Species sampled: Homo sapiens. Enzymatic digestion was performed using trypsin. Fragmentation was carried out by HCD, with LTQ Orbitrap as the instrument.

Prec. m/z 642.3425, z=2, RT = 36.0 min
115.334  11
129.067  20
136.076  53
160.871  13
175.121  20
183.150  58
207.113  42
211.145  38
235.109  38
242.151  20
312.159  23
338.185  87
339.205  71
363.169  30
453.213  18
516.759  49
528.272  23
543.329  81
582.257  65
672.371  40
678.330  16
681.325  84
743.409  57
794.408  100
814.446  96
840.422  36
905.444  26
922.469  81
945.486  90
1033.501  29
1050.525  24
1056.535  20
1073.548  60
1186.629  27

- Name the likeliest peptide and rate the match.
  PLQMAAEPISAR (prob. 99%)

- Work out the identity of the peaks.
  m/z 175.121: y1
m/z 183.150: a2
m/z 211.145: b2
m/z 242.151: internal-LQ
m/z 339.205: b3
m/z 528.272: y10-H2O^2
m/z 543.329: y5
m/z 672.371: y6
m/z 743.409: y7
m/z 814.446: y8
m/z 945.486: y9
m/z 1073.548: y10
m/z 1186.629: y11

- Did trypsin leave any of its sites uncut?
  No, none.

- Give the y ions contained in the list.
  y1, y5, y6, y7, y8, y9, y10 and y11.

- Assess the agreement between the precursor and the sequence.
  The calculated m/z equals 642.3425; accordingly, the error equals +0.1 ppm.

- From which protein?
  Insulin gene enhancer protein ISL-1 (ISL1, P61371), residues 155 to 166.